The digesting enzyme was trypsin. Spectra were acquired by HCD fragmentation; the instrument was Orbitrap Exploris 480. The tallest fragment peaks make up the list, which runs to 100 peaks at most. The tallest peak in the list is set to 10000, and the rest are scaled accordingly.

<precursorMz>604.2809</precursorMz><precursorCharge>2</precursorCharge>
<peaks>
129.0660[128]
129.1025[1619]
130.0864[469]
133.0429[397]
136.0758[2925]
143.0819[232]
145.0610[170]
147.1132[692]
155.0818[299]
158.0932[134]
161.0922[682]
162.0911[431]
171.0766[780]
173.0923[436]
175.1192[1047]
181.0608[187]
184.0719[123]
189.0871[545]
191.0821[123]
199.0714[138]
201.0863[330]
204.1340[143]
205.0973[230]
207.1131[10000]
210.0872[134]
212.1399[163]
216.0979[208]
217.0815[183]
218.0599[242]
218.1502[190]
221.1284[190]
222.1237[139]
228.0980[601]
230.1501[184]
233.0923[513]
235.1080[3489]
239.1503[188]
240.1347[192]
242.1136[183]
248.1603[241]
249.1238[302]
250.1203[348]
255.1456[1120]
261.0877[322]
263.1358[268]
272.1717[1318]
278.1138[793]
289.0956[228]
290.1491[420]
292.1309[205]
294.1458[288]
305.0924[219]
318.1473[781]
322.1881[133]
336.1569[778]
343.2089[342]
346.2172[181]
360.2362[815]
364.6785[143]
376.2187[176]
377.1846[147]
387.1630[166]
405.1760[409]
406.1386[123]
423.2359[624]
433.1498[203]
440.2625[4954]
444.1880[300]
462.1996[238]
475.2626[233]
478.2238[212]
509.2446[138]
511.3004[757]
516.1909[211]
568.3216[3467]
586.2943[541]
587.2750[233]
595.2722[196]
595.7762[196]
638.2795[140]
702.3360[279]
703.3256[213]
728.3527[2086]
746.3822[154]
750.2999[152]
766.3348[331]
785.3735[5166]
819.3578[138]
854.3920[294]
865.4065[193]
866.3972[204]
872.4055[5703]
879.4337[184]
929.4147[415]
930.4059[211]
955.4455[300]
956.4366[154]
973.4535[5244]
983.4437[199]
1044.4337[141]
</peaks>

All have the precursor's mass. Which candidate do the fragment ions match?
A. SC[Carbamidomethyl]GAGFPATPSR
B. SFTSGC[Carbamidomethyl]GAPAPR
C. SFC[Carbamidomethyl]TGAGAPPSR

Result: B, SFTSGC[Carbamidomethyl]GAPAPR. Matched b and y ion counts: 3 for A, 13 for B and 3 for C.

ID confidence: high
Peak labels: {"207.1131": "a2", "872.4055": "y9", "973.4535": "y10", "785.3735": "y8", "440.2625": "y4", "235.1080": "b2", "568.3216": "y6", "728.3527": "y7", "272.1717": "y2", "255.1456": "y2-NH3", "175.1192": "y1", "318.1473": "b3-H2O", "171.0766": "TS-H2O internal", "336.1569": "b3", "511.3004": "y5", "161.0922": "TS-CO internal", "423.2359": "y4-NH3", "189.0871": "TS internal", "405.1760": "b4-H2O", "133.0429": "Imm-C(cam)", "343.2089": "y3", "249.1238": "FT internal", "955.4455": "y10-H2O", "854.3920": "y9-H2O", "218.0599": "GC[Carbamidomethyl] internal", "462.1996": "b5-H2O", "289.0956": "C[Carbamidomethyl]GA internal", "305.0924": "SGC[Carbamidomethyl] internal", "478.2238": "y10-H2O++", "595.2722": "p-H2O++", "595.7762": "p-H2O++ isotope", "240.1347": "APA internal", "221.1284": "FT-CO internal", "145.0610": "SG internal", "364.6785": "y7++", "158.0932": "y1-NH3", "129.0660": "GA internal", "406.1386": "TSGC[Carbamidomethyl] internal"}